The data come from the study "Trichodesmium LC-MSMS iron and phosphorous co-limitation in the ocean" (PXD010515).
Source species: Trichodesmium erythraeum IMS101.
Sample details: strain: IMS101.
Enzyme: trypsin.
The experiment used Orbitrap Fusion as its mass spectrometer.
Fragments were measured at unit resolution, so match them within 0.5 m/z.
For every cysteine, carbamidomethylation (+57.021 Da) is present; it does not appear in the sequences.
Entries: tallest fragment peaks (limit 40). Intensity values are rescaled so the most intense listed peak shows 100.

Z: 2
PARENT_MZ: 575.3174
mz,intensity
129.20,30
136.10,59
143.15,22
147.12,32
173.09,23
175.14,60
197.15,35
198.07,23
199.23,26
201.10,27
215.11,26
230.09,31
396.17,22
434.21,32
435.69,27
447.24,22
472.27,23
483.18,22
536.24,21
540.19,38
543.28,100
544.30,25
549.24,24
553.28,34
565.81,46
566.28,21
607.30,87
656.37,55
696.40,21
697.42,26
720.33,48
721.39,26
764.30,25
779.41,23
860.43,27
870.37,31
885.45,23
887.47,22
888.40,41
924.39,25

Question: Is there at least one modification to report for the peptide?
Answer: Affirmative: oxidation on M9.

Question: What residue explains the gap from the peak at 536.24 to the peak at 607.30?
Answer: A gap of 71.06 fits alanine (A), residue mass 71.04.

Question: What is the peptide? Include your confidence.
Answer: ISTQIALTM[Oxidation]R
Estimated confidence: 98%

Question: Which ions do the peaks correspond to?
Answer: 175.14 -> y1; 536.24 -> y4; 607.30 -> y5; 720.33 -> y6; 201.10 -> b2; 543.28 -> b5; 173.09 -> a2; 566.28 -> precursor-H2O++; 544.30 -> b5 iso1; 721.39 -> y6 iso1

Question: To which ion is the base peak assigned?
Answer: m/z 543.28 is due to b5, that is, the first 5 residues (ISTQI), charge 1+.